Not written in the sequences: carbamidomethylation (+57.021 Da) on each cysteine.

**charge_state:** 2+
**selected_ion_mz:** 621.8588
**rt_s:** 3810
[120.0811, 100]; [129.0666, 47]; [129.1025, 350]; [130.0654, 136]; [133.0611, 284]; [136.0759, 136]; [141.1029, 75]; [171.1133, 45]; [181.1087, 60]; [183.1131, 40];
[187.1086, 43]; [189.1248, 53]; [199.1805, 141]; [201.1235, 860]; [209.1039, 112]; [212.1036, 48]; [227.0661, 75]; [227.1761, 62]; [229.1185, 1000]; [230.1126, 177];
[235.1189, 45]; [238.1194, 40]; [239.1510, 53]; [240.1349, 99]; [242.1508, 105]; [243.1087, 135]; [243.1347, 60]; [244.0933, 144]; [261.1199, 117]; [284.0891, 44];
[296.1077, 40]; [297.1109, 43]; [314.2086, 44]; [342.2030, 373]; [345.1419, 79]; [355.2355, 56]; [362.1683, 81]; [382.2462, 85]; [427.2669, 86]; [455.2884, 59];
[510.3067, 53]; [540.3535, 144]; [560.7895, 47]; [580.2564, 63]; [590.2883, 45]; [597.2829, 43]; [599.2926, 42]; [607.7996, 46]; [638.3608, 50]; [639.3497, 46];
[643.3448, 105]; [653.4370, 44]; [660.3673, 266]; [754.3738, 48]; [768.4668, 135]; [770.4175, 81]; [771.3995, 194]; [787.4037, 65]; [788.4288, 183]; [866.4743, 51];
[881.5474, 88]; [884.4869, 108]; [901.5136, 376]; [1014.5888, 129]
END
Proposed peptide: DLILQKGITQN (confident, 99%)
Mods: none; Formula: C54H95N15O18; Intensity explained: 69%; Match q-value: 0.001; Measured neutral mass: 1241.703 Da; Cleavage: one end was not made by the enzyme
Peak labels:
y(1): 133.06
int(GI): 171.11
int(LI-CO): 199.18
a(2): 201.12
int(TQ-H2O): 212.10
int(LI): 227.18
b(2): 229.12
int(TQ): 230.11
int(LQ): 242.15
y(2)-H2O: 243.11
y(2)-NH3: 244.09
y(2): 261.12
a(3): 314.21
b(3): 342.20
y(3)-NH3: 345.14
int(ILQ): 355.24
y(3): 362.17
int(LQKG): 427.27
b(4): 455.29
y(6)-NH3: 643.34
y(6): 660.37
b(7): 768.47
y(7)-H2O: 770.42
y(7)-NH3: 771.40
y(7): 788.43
b(8): 881.55
y(8)-NH3: 884.49
y(8): 901.51
y(9): 1014.59

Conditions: Proteolysis: Asp-N. For these measurements the instrument was Orbitrap Exploris 480 and fragmentation was done by HCD.